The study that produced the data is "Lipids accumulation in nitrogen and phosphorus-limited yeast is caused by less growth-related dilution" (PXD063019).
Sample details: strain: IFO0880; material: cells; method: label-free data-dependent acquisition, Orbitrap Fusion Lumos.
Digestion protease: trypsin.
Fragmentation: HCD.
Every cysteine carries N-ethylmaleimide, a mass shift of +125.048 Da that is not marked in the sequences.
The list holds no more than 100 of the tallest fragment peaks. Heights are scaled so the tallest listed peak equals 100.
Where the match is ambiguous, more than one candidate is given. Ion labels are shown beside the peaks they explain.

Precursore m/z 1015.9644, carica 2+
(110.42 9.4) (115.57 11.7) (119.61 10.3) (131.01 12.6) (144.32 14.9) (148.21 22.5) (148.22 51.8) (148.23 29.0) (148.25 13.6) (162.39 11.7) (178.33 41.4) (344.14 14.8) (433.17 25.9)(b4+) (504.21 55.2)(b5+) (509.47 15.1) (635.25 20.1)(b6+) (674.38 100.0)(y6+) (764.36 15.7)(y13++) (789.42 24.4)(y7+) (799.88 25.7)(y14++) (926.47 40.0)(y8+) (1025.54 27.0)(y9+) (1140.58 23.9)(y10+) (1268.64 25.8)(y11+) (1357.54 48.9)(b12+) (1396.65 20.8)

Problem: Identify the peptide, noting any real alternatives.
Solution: [Gln->pyro-Glu]-QTGYAMQQDVHDPTTTVR 99%

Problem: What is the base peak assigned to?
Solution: m/z 674.38 represents y6+, namely the last 6 residues (PTTTVR), charge 1+.